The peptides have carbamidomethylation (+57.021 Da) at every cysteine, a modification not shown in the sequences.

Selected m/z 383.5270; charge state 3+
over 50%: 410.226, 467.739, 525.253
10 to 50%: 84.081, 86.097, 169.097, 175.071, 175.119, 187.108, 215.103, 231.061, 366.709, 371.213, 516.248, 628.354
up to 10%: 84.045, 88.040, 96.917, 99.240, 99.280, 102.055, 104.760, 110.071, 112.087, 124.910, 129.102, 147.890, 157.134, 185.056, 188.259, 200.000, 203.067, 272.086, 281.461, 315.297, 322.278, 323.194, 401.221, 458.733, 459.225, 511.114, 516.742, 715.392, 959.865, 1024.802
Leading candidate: VDDSSGSIGRR, confident, 99%
PTMs: none; Elemental formula: C44H77N17O19; Precursor mass error: +0.9 ppm; Organism: Homo sapiens; Observed mass: 1147.559 Da; Order taken from the database: G6-R10
What each peak is: 525.25 -> y10++ | 410.23 -> y8++ | 467.74 -> y9++ | 175.12 -> y1 | 86.10 -> imm(L/I) | 366.71 -> y7++ | 516.25 -> y10-H2O++ | 215.10 -> b2 | 175.07 -> int. SS | 187.11 -> a2 | 231.06 -> int. DD | 628.35 -> y6-NH3 | 371.21 -> y3-NH3 | 203.07 -> int. DS | 88.04 -> imm(D) | 516.74 -> y10-NH3++ | 323.19 -> y6++ | 185.06 -> int. DS-H2O | 458.73 -> y9-H2O++ | 112.09 -> imm(R-NH3) | 401.22 -> y8-H2O++ | 459.23 -> y9-NH3++

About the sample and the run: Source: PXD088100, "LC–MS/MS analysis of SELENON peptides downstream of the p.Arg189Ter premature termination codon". Source organism: Homo sapiens. Sample details: strain: HEK293; material: cultured cells; genotype: expressing SELENON R189* nonsense variant (FLAG-tagged); treatment: sodium selenite; dose: 1 µM; extract: FLAG immunoprecipitation, gel-separated. Enzyme used for proteolysis: trypsin. Spectra were acquired by HCD fragmentation; the instrument was Q Exactive.